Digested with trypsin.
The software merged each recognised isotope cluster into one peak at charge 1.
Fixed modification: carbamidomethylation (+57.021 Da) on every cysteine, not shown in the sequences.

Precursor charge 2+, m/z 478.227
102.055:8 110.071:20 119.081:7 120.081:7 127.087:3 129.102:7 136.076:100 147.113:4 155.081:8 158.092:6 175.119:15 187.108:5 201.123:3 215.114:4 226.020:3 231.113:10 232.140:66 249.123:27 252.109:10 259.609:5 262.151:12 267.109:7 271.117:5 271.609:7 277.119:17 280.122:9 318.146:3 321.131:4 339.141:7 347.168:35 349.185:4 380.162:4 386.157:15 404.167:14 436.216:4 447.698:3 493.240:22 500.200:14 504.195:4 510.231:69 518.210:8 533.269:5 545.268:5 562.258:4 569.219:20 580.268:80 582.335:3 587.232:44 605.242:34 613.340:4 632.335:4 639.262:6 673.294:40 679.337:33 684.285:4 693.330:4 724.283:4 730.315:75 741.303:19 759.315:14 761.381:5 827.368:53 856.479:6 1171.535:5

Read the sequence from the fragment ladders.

Neutral mass 954.439 Da (precursor m/z 478.227, 2+).

Reading from the C-terminal end, the y series starts at water plus a proton (19.018):
y1 175.119: +156.101 = R
y2 262.151: +87.032 = S
y3 349.185: +87.034 = S
y4 436.216: +87.031 = S
y5 493.240: +57.024 = G
y6 580.268: +87.028 = S
y7 679.337: +99.069 = V
Delta (MH+ - last y): 276.11 = a gap that may be E + F (this step gives no order)

Sequence with mass gaps: [gap 276.11]VSGSSSR.

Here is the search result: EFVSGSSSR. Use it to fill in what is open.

Gap 276.11 -> EF (276.111)
Its calculated mass is 954.441 Da, and the precursor gives 954.439.

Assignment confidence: 0.99
What each peak is:
175.119 y1
262.151 y2
349.185 y3
436.216 y4
493.240 y5
580.268 y6
679.337 y7
277.119 b2
158.092 y1-NH3
562.258 y6-H2O
102.055 a1
249.123 a2
120.081 Imm-F